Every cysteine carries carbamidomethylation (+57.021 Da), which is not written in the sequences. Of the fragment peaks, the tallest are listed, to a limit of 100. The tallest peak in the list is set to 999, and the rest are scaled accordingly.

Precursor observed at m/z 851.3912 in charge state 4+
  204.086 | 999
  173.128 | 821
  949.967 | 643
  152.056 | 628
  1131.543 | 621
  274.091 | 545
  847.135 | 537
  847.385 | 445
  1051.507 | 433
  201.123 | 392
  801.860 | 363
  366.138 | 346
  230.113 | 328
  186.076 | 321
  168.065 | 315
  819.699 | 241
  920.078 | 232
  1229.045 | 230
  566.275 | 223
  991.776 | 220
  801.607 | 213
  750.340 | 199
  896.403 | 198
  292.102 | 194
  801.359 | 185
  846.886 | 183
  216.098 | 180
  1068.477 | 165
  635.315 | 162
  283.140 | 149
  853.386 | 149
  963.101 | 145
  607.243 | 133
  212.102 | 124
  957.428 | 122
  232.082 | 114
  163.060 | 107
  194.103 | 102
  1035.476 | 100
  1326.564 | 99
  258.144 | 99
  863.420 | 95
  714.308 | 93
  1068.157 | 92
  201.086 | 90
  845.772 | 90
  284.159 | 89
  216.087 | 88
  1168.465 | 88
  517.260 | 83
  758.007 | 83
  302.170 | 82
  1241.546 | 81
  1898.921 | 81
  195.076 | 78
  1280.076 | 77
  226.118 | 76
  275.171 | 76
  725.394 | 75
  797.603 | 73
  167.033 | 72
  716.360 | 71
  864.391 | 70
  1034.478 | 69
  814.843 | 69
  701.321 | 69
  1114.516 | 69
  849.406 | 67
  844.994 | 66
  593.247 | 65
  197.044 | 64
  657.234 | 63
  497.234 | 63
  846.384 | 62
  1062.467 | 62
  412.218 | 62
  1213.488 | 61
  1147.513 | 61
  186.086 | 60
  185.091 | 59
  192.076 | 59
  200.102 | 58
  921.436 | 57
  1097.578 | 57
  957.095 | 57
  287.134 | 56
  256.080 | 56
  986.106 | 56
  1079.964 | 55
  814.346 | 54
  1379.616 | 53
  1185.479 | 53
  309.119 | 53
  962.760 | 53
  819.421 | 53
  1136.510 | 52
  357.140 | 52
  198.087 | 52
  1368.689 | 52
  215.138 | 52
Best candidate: SLTQSQAETPSGDMHQHEGHIPNAVDSCLQK [very strong, 99%]
Modifications: only the fixed ones; Explained intensity: 45%; Backbone bonds with an ion: 15 of 30; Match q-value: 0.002; Termini: one end was not made by the enzyme
Fragment assignments:
* 173.128 = a2
* 201.123 = b2
* 258.144 = y2-NH3
* 275.171 = y2
* 283.140 = int(PNA)
* 284.159 = b3-H2O
* 287.134 = int(SQA)
* 302.170 = b3
* 357.140 = int(PSGD)
* 412.218 = b4-H2O
* 497.234 = int(PNAVD)
* 517.260 = b5
* 566.275 = y10²⁺
* 635.315 = y5
* 716.360 = b7
* 750.340 = y6
* 758.007 = b21³⁺
* 801.359 = y29⁴⁺
* 801.607 = y29⁴⁺ 13C
* 801.860 = y29⁴⁺ 13C2
* 819.699 = y22³⁺
* 846.886 = prec-H2O⁴⁺
* 847.135 = prec-NH3⁴⁺
* 847.385 = prec-NH3⁴⁺ 13C
* 849.406 = y7
* 853.386 = y23³⁺
* 896.403 = y24³⁺
* 920.078 = y25³⁺
* 962.760 = y26³⁺
* 963.101 = y26³⁺ 13C
* 991.776 = y27³⁺
* 1034.478 = y9
* 1068.157 = y29³⁺
* 1079.964 = b20²⁺
* 1114.516 = y10-NH3
* 1131.543 = y10
* 1136.510 = b21²⁺
* 1229.045 = y22²⁺
* 1379.616 = y25²⁺

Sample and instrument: The protein sample was treated with trypsin for digestion. Peptides were fragmented with HCD.